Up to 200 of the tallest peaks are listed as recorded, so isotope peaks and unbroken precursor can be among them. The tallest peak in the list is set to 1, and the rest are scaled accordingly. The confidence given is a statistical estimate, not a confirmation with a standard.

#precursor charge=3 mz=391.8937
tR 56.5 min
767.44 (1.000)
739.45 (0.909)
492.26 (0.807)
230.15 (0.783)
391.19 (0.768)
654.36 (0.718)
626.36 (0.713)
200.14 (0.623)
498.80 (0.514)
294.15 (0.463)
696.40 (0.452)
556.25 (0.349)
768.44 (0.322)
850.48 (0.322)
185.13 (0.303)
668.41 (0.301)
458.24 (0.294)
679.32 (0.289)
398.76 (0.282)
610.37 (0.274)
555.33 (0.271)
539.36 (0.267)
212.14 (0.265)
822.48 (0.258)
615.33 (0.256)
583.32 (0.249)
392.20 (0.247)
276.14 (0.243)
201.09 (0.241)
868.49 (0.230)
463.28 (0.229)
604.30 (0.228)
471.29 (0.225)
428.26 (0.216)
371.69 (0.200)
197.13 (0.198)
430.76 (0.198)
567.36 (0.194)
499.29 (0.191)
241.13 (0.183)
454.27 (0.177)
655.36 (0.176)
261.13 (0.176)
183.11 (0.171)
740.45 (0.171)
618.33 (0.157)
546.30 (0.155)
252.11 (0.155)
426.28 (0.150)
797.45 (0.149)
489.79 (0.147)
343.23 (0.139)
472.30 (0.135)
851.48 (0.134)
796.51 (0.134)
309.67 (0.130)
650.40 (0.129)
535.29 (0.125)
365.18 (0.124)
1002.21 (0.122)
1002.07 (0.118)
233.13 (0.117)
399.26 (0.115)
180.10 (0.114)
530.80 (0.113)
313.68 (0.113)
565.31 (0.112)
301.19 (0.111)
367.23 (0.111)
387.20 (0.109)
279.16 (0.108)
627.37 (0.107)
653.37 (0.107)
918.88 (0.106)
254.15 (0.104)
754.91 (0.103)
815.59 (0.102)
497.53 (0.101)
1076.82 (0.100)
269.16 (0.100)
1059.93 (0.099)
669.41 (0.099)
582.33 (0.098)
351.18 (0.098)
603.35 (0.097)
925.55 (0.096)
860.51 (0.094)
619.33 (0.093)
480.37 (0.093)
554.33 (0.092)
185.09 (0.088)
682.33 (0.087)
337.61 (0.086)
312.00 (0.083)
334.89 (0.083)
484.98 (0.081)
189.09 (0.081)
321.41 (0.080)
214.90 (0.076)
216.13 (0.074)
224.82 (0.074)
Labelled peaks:
  185.13 b2
  230.15 y2-CH4SO
  276.14 y2-H2O
  294.15 y2
  343.23 y3-CH4SO
  398.76 y7-CH4SO²⁺
  399.26 y7-CH4SO²⁺ M+1
  430.76 y7²⁺
  498.80 y9-CH4SO²⁺
  499.29 y9-CH4SO²⁺ M+1
  530.80 y9²⁺
  603.35 y5
  739.45 a7
  740.45 a7 M+1
  767.44 b7
  768.44 b7 M+1
  796.51 y7-CH4SO
  925.55 y8-CH4SO
Best hit: IAETRPVLM(ox)K
Match confidence: 0.90
Also possible: -
Calculated mass: 1172.6587 Da | Explained intensity: 28% | Neutral mass: 1172.659 Da | Order not fixed by the main ion series: T4-R5, P6-V7, M9-K10

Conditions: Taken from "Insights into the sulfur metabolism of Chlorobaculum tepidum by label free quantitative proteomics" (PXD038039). Taxon: Chlorobaculum tepidum TLS. Experimental condition: material: whole cell lysate; time: 40 hours post incubation. Cleavage enzyme: trypsin. Acquired with HCD fragmentation.